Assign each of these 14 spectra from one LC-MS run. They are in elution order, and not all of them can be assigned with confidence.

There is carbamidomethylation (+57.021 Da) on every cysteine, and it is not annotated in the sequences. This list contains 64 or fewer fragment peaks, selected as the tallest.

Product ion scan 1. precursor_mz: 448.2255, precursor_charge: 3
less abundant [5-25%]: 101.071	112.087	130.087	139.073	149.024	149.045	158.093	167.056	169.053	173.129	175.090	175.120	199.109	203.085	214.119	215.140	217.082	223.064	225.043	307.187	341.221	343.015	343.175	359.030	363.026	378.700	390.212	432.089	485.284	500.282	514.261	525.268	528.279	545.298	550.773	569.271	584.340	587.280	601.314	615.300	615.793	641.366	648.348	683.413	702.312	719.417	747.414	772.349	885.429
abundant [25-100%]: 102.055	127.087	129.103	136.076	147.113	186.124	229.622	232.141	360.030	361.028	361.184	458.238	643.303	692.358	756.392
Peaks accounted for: 175.120 [y1], 232.141 [y2], 361.184 [y3], 458.238 [y4], 229.622 [y4(2+)], 587.280 [y5], 702.312 [y6], 550.773 [y9(2+)], 528.279 [b4], 641.366 [b5], 756.392 [b6], 378.700 [b6(2+)], 885.429 [b7], 158.093 [y1-17], 343.175 [y3-18], 569.271 [y5-18], 215.140 [a2], 500.282 [a4], 514.261 [internal-REID], 102.055 [imm(E)], 112.087 [imm(R-17)]
Best hit: IEREIDEPEGR (firm, 99%)

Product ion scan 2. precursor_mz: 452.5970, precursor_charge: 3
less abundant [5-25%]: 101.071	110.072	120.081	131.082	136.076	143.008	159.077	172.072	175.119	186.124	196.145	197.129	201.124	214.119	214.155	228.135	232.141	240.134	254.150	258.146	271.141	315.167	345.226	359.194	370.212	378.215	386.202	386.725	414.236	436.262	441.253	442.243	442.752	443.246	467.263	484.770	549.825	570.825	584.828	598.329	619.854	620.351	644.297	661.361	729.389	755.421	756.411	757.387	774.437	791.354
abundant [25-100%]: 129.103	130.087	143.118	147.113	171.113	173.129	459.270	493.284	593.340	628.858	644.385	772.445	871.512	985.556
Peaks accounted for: 175.119 [y1], 186.124 [y3(2+)], 772.445 [y6], 386.725 [y6(2+)], 549.825 [y9(2+)], 258.146 [b2], 985.556 [b8], 493.284 [b8(2+)], 441.253 [y4-17], 755.421 [y6-17], 378.215 [y6-17(2+)], 240.134 [b2-18], 484.770 [b8-17(2+)]
Best hit: KEKPTWKSVPR (tentative, 50%); alternatively VSALEVQLRNAR (speculative, 20%)
More than one peptide fits the precursor and some of the fragments.

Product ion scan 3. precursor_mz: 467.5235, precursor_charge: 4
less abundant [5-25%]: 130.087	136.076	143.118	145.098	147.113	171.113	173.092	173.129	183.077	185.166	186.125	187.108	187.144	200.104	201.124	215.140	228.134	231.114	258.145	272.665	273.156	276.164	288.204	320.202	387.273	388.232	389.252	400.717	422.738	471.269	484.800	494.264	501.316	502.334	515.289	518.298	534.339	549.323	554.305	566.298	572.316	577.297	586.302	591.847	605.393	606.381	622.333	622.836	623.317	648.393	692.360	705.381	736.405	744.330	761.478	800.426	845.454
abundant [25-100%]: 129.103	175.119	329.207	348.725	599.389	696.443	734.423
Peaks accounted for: 175.119 [y1], 288.204 [y2], 389.252 [y3], 502.334 [y4], 599.389 [y5], 696.443 [y6], 348.725 [y6(2+)], 484.800 [y9(2+)], 534.339 [y10(2+)], 591.847 [y11(2+)], 648.393 [y12(2+)], 471.269 [b4], 572.316 [b5], 800.426 [b7], 400.717 [b7(2+)], 186.125 [y3-18(2+)], 554.305 [b5-18], 273.156 [internal-SGK]
Best hit: RKGETLDVSGKPPLTLR (firm, 99%)

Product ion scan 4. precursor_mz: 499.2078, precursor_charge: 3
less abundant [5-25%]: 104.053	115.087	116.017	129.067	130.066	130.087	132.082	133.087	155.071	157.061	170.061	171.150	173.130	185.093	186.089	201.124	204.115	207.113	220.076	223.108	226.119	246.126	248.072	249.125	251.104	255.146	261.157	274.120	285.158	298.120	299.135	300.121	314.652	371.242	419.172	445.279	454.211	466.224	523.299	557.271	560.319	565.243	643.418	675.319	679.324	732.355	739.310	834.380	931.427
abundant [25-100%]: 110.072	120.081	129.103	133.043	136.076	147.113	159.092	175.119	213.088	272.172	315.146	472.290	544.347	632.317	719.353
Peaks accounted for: 147.113 [y1], 261.157 [y2], 560.319 [y4], 248.072 [b2], 129.103 [y1-18], 130.087 [y1-17], 133.043 [a1], 220.076 [a2], 110.072 [imm(H)], 120.081 [imm(F)], 159.092 [imm(W)]
Best hit: CSFEDCHWLNK (good, 90%)

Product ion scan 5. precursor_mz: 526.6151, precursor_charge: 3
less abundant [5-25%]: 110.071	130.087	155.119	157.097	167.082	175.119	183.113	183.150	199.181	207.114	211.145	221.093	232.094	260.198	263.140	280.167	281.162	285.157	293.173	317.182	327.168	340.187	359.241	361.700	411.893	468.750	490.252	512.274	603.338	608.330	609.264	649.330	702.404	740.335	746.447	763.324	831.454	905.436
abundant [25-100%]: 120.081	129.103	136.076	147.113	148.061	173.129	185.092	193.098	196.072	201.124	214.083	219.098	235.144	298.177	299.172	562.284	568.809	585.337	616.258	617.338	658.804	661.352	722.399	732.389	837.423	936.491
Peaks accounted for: 175.119 [y1], 359.241 [y3], 585.337 [y5], 293.173 [y5(2+)], 722.399 [y6], 361.700 [y6(2+)], 837.423 [y7], 936.491 [y8], 468.750 [y8(2+)], 568.809 [y10(2+)], 617.338 [y11(2+)], 232.094 [b3], 608.330 [y11-18(2+)], 214.083 [b3-18], 327.168 [b4-18], 280.167 [internal-SLP-18], 298.177 [internal-SLP], 512.274 [internal-PSIVD], 649.330 [internal-PSIVDH], 110.071 [imm(H)]
Best hit: GSSLPSIVDHPEAIR (firm, 99%)

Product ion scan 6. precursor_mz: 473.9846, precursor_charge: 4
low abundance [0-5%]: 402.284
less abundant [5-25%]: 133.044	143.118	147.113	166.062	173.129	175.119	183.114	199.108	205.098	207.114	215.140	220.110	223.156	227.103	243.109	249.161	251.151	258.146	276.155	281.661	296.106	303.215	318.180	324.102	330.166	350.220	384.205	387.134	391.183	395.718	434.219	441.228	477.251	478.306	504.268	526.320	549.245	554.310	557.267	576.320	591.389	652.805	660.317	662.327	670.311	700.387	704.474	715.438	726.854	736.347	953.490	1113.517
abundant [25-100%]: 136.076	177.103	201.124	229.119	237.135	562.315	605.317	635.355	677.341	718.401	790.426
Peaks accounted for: 147.113 [y1], 303.215 [y2], 402.284 [y3], 562.315 [y4], 281.661 [y4(2+)], 677.341 [y5], 790.426 [y6], 395.718 [y6(2+)], 953.490 [y7], 477.251 [y7(2+)], 1113.517 [y8], 557.267 [y8(2+)], 670.311 [y10(2+)], 726.854 [y11(2+)], 205.098 [b2], 441.228 [b4], 554.310 [b5], 660.317 [y5-17], 330.166 [y5-18(2+)], 177.103 [a2], 526.320 [a5], 350.220 [internal-VHL], 384.205 [internal-FVH], 387.134 [internal-PEC], 133.044 [imm(C(cam))], 136.076 [imm(Y)]
Best hit: GFVHLPECYIDCVRK (firm, 99%)
Probably co-isolated: DLLTLDEK, charge 2, m/z 473.76; its peaks: 229.119 [b2], 276.155 [y2], 391.183 [y3], 504.268 [y4], 605.317 [y5], 718.401 [y6]

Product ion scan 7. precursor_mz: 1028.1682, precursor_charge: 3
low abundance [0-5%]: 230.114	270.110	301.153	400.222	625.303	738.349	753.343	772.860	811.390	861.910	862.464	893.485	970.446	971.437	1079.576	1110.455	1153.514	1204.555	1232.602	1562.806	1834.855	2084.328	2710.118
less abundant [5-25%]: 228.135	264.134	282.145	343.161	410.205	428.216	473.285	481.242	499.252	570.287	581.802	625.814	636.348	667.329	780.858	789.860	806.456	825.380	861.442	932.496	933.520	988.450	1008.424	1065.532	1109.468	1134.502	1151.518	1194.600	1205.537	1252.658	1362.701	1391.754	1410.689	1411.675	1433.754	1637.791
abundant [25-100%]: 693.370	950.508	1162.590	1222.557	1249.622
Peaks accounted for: 473.285 [y4], 636.348 [y5], 693.370 [y6], 806.456 [y7], 893.485 [y8], 950.508 [y9], 1065.532 [y10], 1162.590 [y11], 581.802 [y11(2+)], 1249.622 [y12], 1362.701 [y13], 1433.754 [y14], 400.222 [b4], 738.349 [b7], 825.380 [b8], 988.450 [b9], 1151.518 [b10], 1222.557 [b11], 789.860 [b15(2+)], 932.496 [y9-18], 1232.602 [y12-17], 970.446 [b9-18], 971.437 [b9-17], 1134.502 [b10-17], 1204.555 [b11-18], 1205.537 [b11-17], 780.858 [b15-18(2+)], 230.114 [internal-TGA], 270.110 [internal-PDG], 301.153 [internal-TGAA], 428.216 [internal-PTTGA], 499.252 [internal-PTTGAA]
Best hit: LTNANSHSYYAPTTGAAISPDGSIGYGQIR (firm, 99%)

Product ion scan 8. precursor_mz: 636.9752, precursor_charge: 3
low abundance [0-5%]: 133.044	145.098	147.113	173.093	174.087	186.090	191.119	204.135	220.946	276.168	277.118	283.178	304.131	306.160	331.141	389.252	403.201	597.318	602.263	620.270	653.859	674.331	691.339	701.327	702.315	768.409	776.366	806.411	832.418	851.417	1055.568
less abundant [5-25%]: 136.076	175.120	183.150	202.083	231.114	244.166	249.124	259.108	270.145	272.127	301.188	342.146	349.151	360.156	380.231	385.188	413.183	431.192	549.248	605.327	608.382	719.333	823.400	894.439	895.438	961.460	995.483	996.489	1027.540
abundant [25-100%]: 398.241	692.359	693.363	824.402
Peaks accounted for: 147.113 [y1], 204.135 [y2], 301.188 [y3], 398.241 [y4], 608.382 [y6], 768.409 [y7], 202.083 [b2], 349.151 [b3], 620.270 [b6], 719.333 [b7], 283.178 [y3-18], 380.231 [y4-18], 331.141 [b3-18], 431.192 [b4-17], 602.263 [b6-18], 701.327 [b7-18], 702.315 [b7-17], 174.087 [a2], 691.339 [a7], 272.127 [internal-VDG], 133.044 [imm(C(cam))], 136.076 [imm(Y)]
Best hit: NSFVDGVYGTTCPIPPGK (firm, 99%)

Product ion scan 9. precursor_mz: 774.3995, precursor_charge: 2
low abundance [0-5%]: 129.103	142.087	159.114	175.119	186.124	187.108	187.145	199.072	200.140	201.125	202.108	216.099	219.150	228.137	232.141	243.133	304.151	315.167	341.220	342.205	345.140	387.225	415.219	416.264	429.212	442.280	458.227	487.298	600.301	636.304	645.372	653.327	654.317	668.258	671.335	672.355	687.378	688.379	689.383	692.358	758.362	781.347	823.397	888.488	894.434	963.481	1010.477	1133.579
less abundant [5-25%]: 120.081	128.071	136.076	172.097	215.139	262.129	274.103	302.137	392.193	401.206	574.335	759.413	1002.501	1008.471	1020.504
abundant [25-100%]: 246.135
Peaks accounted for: 672.355 [y6], 963.481 [y9], 1020.504 [y10], 1133.579 [y11], 187.108 [b2], 302.137 [b3], 415.219 [b4], 129.103 [y1-18], 1002.501 [y10-18], 159.114 [a2], 387.225 [a4], 120.081 [imm(F)]
Best hit: SVDIIGFGSGPELEK (good, 90%)

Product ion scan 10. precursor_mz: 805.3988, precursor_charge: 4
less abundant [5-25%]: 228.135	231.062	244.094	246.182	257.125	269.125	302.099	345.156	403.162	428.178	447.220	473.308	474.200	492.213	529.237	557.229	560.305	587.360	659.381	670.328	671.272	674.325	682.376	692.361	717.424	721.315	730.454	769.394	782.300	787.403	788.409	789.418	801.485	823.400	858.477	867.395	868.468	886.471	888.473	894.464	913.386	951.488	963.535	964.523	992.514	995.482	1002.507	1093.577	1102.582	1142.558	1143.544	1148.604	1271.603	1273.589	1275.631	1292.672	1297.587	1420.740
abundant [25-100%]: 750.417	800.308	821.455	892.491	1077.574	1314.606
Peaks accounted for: 246.182 [y2], 473.308 [y5], 587.360 [y6], 750.417 [y7], 821.455 [y8], 892.491 [y9], 963.535 [y10], 1077.574 [y11], 1148.604 [y12], 1292.672 [y14], 1420.740 [y16], 886.471 [b8], 1275.631 [y14-17], 823.400 [y18-17(2+)], 682.376 [b7-18], 868.468 [b8-18], 858.477 [a8], 228.135 [internal-GGL], 244.094 [internal-EN], 257.125 [internal-ANA], 302.099 [internal-GDE], 345.156 [internal-TGW], 428.178 [internal-PSAGD], 474.200 [internal-ETGW]
Best hit: LVVTETGWPSAGDENEIGAGSANAAAYNGGLVK (good, 90%)

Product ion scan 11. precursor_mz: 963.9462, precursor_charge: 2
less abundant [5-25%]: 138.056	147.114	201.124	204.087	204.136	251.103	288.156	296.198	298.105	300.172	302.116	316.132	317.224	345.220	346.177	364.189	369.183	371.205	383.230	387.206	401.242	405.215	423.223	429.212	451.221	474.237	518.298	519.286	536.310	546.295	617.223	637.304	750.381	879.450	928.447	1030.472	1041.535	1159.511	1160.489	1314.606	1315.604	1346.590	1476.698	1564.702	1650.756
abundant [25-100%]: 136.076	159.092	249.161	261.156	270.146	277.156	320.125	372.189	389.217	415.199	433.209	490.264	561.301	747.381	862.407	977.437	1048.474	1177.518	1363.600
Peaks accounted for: 147.114 [y1], 204.136 [y2], 261.156 [y3], 389.217 [y4], 490.264 [y5], 561.301 [y6], 747.381 [y7], 862.407 [y8], 977.437 [y9], 1048.474 [y10], 1177.518 [y11], 1363.600 [y12], 1650.756 [y15], 277.156 [b2], 364.189 [b3], 451.221 [b4], 750.381 [b6], 371.205 [y4-18], 372.189 [y4-17], 1030.472 [y10-18], 1159.511 [y11-18], 1160.489 [y11-17], 346.177 [b3-18], 433.209 [b4-18], 546.295 [b5-18], 249.161 [a2], 423.223 [a4], 201.124 [internal-SL], 251.103 [internal-YS], 270.146 [internal-SSL-18], 288.156 [internal-SSL], 300.172 [internal-LW], 302.116 [internal-DW], 316.132 [internal-WE], 387.206 [internal-SLW], 429.212 [internal-LWE], 474.237 [internal-SSLW], 136.076 [imm(Y)], 159.092 [imm(W)]
Best hit: IYSSLWEADDWATQGGK (firm, 99%)

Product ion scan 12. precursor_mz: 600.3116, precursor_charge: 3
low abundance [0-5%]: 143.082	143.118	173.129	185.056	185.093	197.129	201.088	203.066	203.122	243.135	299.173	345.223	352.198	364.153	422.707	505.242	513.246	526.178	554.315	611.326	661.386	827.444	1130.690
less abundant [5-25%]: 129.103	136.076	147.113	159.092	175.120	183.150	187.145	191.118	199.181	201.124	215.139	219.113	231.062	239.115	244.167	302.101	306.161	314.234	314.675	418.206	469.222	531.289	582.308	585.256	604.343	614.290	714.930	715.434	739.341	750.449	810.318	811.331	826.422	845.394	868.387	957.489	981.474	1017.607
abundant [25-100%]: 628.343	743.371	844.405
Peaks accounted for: 175.120 [y1], 418.206 [y3], 531.289 [y4], 628.343 [y5], 314.675 [y5(2+)], 743.371 [y6], 469.222 [b4], 582.308 [b5], 844.405 [b7], 422.707 [b7(2+)], 957.489 [b8], 306.161 [y5-17(2+)], 203.122 [a2], 554.315 [a5], 173.129 [internal-VT-28], 201.124 [internal-VT], 239.115 [internal-TH], 352.198 [internal-THI], 513.246 [internal-HIFD]
Best hit: MVTHIFDLVDPLNER (firm, 99%)

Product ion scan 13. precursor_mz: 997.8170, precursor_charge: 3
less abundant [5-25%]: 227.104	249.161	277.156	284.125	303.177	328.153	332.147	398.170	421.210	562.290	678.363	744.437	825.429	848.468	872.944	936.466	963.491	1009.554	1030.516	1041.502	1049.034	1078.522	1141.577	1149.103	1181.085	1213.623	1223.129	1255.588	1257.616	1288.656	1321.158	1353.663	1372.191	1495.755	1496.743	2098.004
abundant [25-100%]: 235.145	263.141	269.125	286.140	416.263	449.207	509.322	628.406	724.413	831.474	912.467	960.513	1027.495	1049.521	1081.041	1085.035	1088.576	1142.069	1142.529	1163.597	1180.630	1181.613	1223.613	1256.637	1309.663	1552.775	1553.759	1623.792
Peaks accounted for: 678.363 [y6], 825.429 [y7], 912.467 [y8], 1027.495 [y9], 1142.529 [y10], 1255.588 [y11], 872.944 [y15(2+)], 1030.516 [y18(2+)], 1081.041 [y19(2+)], 1181.085 [y21(2+)], 1288.656 [y23(2+)], 1623.792 [b15], 848.468 [y8-64], 963.491 [y9-64], 1078.522 [y10-64], 1049.034 [y19-64(2+)], 1149.103 [y21-64(2+)], 269.125 [b3-18], 398.170 [b4-18]
Best hit: NATESQSLTSIDRYGILDDSFALTM[+15.9949]AR (good, 90%)

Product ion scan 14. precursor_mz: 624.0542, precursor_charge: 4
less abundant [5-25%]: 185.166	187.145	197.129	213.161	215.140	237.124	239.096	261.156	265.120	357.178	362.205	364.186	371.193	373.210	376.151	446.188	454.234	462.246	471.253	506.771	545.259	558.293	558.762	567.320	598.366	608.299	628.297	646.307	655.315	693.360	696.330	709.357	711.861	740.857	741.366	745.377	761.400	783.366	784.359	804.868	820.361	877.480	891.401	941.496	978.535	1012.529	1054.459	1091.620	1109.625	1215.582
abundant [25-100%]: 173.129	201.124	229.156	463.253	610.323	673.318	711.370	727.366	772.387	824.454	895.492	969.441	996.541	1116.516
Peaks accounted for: 373.210 [y3], 696.330 [y6], 783.366 [y7], 969.441 [y8], 1116.516 [y9], 558.762 [y9(2+)], 1215.582 [y10], 608.299 [y10(2+)], 804.868 [y13(2+)], 558.293 [b6], 673.318 [b7], 772.387 [b8]
Best hit: SKDGGLDVIETYVFWSGHEPEK (good, 90%)

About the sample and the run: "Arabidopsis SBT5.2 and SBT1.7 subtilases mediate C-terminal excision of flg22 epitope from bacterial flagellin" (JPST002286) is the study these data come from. The protein sample was treated with trypsin for digestion. Data were collected with HCD fragmentation on Q Exactive.